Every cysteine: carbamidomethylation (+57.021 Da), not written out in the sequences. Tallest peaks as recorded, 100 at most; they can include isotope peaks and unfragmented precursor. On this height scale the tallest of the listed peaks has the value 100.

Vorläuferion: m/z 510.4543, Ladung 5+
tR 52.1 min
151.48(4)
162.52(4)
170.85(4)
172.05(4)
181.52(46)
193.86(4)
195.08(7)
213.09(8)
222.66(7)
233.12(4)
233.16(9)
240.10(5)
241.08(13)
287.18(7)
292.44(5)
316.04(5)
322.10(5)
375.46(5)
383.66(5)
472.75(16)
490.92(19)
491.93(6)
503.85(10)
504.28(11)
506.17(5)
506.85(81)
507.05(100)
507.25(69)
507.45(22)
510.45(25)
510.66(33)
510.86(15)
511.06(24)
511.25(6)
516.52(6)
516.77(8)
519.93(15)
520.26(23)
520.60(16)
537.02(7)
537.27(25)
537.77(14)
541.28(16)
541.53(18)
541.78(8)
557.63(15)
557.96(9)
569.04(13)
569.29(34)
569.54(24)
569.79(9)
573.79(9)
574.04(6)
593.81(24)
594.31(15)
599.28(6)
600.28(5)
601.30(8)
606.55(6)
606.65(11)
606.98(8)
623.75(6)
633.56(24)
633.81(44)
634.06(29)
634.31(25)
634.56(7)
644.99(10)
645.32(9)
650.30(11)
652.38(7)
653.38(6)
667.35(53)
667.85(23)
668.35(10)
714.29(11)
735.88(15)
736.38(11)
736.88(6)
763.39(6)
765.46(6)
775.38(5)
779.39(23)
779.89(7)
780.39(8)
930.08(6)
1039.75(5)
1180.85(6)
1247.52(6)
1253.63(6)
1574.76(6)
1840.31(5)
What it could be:
1. QEETKDFISHFLEQQDELRR, 0.99
PTMs: none; Error: -0.1 ppm; Source protein: Meiosis-specific nuclear structural protein 1 (CHLRE_17g737100v5, A0A2K3CRG7); Protein positions: 249-268; Observed mass: 2547.235 Da
Interpreted peaks: y3 2+ = 222.66, y4 2+ = 287.18, y7 2+ = 472.75, y8 2+ = 537.27, y9 2+ = 593.81, y10 2+ = 667.35, y11 2+ = 735.88, y11 3+ = 490.92, y12 2+ = 779.39, y12 3+ = 519.93, y13 3+ = 557.63, y14 3+ = 606.65, y15 3+ = 644.99, b2-H2O = 240.10, b2-NH3 = 241.08, b6-NH3 = 714.29, b10-H2O 2+ = 599.28, precursor-H2O 5+ = 506.85, precursor-NH3 5+ = 507.05, precursor 5+ = 510.45, internal KDFI = 504.28, precursor-NH3 5+ isotope = 507.25, precursor-NH3 5+ 2nd isotope = 507.45, precursor 5+ isotope = 510.66, precursor 5+ 2nd isotope = 510.86, precursor 5+ 3rd isotope = 511.06, y12 3+ isotope = 520.26, y12 3+ 2nd isotope = 520.60, y8 2+ isotope = 537.77, y13 3+ isotope = 557.96, y9 2+ isotope = 594.31, y14 3+ isotope = 606.98, y15 3+ isotope = 645.32, y10 2+ isotope = 667.85, y10 2+ 2nd isotope = 668.35, y11 2+ isotope = 736.38, y11 2+ 2nd isotope = 736.88, y12 2+ isotope = 779.89, y12 2+ 2nd isotope = 780.39

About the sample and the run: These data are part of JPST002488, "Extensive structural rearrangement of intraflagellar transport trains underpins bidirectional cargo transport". The sample was sourced from Chlamydomonas reinhardtii. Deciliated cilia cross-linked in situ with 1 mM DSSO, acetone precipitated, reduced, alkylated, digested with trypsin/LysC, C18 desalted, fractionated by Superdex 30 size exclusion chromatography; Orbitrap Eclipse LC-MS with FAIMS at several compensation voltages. Protease: trypsin. Analysis was carried out on Orbitrap Eclipse.